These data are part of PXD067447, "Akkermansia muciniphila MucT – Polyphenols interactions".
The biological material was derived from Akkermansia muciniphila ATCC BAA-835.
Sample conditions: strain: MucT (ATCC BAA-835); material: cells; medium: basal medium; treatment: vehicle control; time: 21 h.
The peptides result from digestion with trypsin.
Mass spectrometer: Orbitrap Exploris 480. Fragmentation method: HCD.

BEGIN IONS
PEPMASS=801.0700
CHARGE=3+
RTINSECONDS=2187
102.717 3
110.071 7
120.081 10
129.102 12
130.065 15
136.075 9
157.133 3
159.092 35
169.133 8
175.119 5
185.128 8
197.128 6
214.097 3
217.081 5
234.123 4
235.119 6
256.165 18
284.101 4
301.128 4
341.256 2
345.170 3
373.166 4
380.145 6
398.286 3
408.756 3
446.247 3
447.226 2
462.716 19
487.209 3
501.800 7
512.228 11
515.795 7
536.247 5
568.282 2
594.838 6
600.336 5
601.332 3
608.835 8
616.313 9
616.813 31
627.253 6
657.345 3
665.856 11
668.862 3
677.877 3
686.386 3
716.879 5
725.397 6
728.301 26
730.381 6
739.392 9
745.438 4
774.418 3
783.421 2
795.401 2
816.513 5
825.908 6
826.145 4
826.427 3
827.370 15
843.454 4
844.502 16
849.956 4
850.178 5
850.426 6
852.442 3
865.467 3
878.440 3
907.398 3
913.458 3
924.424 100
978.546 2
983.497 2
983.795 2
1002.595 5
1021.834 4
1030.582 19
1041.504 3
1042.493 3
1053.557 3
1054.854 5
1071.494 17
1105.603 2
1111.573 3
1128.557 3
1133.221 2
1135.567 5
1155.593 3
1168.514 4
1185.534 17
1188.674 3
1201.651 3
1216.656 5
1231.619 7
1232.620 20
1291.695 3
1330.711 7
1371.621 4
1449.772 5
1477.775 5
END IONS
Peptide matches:
1. IKRPSYVWWNFPVTDYC[Propionamide]R (prob. 0.75)
Neutral mass: 2400.188 Da
Peak labels: imm F at 120.081; imm Y at 136.075; imm W at 159.092; internal PV-CO at 169.133; y1 at 175.119; internal PV at 197.128; internal TD at 217.081; internal WN at 301.128; internal WW-CO at 345.170; internal WW at 373.166; internal TDY at 380.145; b3 at 398.286; internal PSYV at 447.226; y7++ at 462.716; internal WWN at 487.209; y3 at 512.228; b8++ at 515.795; y8++ at 536.247; b9++ at 608.835; y4 at 627.253; b10-NH3++ at 657.345; b10++ at 665.856; y5 at 728.301; b11-H2O++ at 730.381; b11++ at 739.392; b6 at 745.438; p-NH3+++ at 795.401; a7 at 816.513; y6 at 827.370; b7 at 844.502; y7-NH3 at 907.398; y7 at 924.424; b8 at 1030.582; y8 at 1071.494; y9-NH3 at 1168.514; y9 at 1185.534; a9 at 1188.674; b9 at 1216.656; b10 at 1330.711; y10 at 1371.621; a11 at 1449.772; b11 at 1477.775